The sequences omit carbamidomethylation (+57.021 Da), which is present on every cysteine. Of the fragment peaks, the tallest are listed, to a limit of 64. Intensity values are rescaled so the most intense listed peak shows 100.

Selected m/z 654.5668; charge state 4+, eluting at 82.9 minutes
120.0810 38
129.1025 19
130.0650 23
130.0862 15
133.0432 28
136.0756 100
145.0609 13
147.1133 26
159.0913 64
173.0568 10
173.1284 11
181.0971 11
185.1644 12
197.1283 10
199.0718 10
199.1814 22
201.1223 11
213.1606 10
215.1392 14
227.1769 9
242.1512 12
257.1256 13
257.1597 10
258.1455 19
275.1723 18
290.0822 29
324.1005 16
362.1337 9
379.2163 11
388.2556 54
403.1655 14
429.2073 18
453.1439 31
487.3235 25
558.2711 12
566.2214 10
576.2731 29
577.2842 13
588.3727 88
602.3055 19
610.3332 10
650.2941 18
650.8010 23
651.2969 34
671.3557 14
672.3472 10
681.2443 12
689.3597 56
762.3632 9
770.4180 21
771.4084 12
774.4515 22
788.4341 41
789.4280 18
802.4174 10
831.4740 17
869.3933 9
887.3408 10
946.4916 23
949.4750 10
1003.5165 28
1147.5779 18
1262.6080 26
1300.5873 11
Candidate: ATQQFLVYCEIDGSGN[Deamidated]GWTVLQK (98%)
Error: +0.3 ppm; Backbone bonds with an ion: 15 of 22; Stretches of unproven order: A1-Q4, Y8-I11, G13-S14
Fragment annotation: 147.1133 y(1), 275.1723 y(2), 388.2556 y(3), 487.3235 y(4), 588.3727 y(5), 774.4515 y(6), 831.4740 y(7), 946.4916 y(8), 1003.5165 y(9), 1147.5779 y(11), 1262.6080 y(12), 429.2073 b(4), 576.2731 b(5), 689.3597 b(6), 788.4341 b(7), 129.1025 y(1)-H2O, 130.0862 y(1)-NH3, 257.1597 y(2)-H2O, 258.1455 y(2)-NH3, 379.2163 y(6)-NH3(2+), 558.2711 b(5)-H2O, 671.3557 b(6)-H2O, 770.4180 b(7)-H2O, 771.4084 b(7)-NH3, 145.0609 int. GS, 173.0568 int. DG, 173.1284 int. TV-CO, 185.1644 int. LV-CO, 201.1223 int. TV, 213.1606 int. LV, 242.1512 int. LQ, 257.1256 int. QQ, 290.0822 int. CE, 324.1005 int. YC, 403.1655 int. CEI, 453.1439 int. YCE, 120.0810 Imm-F, 133.0432 Imm-C(cam), 136.0756 Imm-Y, 159.0913 Imm-W

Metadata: The analysed material came from Rattus norvegicus. Sample conditions: material: decellularized polycaprolactone fiber reinforced biotube. Protein cleavage by trypsin. MS/MS on Orbitrap Fusion, fragmentation by HCD.